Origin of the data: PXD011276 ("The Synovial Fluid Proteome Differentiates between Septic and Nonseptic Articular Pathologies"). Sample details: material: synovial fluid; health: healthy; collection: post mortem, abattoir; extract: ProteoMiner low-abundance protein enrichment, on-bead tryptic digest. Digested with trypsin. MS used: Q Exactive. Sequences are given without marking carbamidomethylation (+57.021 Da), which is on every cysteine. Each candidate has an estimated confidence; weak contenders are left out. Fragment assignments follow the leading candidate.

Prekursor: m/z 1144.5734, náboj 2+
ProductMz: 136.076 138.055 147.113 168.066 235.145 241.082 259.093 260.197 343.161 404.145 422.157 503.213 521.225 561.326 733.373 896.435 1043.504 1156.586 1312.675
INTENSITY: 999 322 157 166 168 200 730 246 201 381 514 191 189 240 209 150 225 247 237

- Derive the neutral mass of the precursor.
  First m/z − 1.00728, then × 2: 2287.132 Da.

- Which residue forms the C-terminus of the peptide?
  K = lysine.

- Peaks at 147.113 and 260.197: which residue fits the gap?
  For a gap of 113.084, the match is leucine or isoleucine (L/I), with residue mass 113.084.

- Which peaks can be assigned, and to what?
  * 136.076 = Imm-Y
* 147.113 = y1
* 241.082 = b2-H2O
* 259.093 = b2
* 260.197 = y2
* 343.161 = internal LND
* 404.145 = b3-H2O
* 422.157 = b3
* 503.213 = b4-H2O
* 521.225 = b4
* 561.326 = y5
* 733.373 = y7
* 896.435 = y8
* 1043.504 = y9
* 1156.586 = y10
* 1312.675 = y12

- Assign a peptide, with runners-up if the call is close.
  1. EEYVLNDIGVIFYGDVSDIK - 99%

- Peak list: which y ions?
  y1, y2, y5, y7, y8, y9, y10 and y12.

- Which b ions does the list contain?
  b2, b3 and b4.

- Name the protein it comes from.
  Coagulation factor XIII A chain (F13A1, F6UZI2), residues 203 to 222.